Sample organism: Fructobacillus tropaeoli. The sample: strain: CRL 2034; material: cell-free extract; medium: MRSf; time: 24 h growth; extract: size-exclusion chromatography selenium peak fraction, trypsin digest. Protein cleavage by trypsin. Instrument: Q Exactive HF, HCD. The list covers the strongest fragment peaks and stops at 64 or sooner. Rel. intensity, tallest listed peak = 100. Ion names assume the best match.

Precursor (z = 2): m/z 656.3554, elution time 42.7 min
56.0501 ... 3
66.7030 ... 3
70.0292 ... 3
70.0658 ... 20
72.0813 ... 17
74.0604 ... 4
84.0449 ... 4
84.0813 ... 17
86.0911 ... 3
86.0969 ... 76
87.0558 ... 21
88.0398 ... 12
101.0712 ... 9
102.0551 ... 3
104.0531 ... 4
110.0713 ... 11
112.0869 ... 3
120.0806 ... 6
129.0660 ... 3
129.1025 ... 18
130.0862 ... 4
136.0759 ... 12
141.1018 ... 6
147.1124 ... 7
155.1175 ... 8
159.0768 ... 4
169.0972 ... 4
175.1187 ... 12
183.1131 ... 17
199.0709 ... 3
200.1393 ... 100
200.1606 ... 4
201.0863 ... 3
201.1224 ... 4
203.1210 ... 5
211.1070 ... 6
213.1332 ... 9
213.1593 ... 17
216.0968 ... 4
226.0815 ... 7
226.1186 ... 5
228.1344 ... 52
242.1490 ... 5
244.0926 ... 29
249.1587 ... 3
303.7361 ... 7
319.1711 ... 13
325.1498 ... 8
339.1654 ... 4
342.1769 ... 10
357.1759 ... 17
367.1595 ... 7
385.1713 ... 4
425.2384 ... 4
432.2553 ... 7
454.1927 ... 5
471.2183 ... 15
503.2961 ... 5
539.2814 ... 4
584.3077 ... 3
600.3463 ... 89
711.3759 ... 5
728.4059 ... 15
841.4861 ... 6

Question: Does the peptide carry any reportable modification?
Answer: No, none.

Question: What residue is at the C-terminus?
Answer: It is arginine (R).

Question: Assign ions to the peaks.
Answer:
- 70.0658: immonium P
- 84.0449: immonium E-H2O
- 86.0969: immonium L/I
- 87.0558: a1
- 101.0712: immonium Q
- 102.0551: immonium E
- 112.0869: immonium R-NH3
- 141.1018: int. PA-CO
- 169.0972: int. PA
- 175.1187: y1
- 200.1393: a2
- 211.1070: b2-NH3
- 216.0968: int. NE-CO
- 226.0815: int. NE-H2O
- 226.1186: int. QP
- 228.1344: b2
- 242.1490: int. LQ
- 244.0926: int. NE
- 319.1711: y3
- 325.1498: b3-NH3
- 339.1654: int. LNE-H2O
- 342.1769: b3
- 357.1759: int. LNE
- 432.2553: y4
- 454.1927: b4-NH3
- 471.2183: b4
- 503.2961: y5
- 584.3077: b5
- 600.3463: y6
- 711.3759: y7-NH3
- 728.4059: y7
- 841.4861: y8

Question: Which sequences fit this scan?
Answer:
#1 NLNELQPALGSR, firm

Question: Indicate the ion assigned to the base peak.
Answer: m/z 200.1393: a2, the first 2 residues (NL), charge 1+, minus CO.

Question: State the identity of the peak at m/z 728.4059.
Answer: The peak at m/z 728.4059 is y7: the last 7 residues (QPALGSR), charge 1+.

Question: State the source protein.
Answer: Large ribosomal subunit protein uL15 (rplO, A0ABM9MYD0), residues 2 to 13.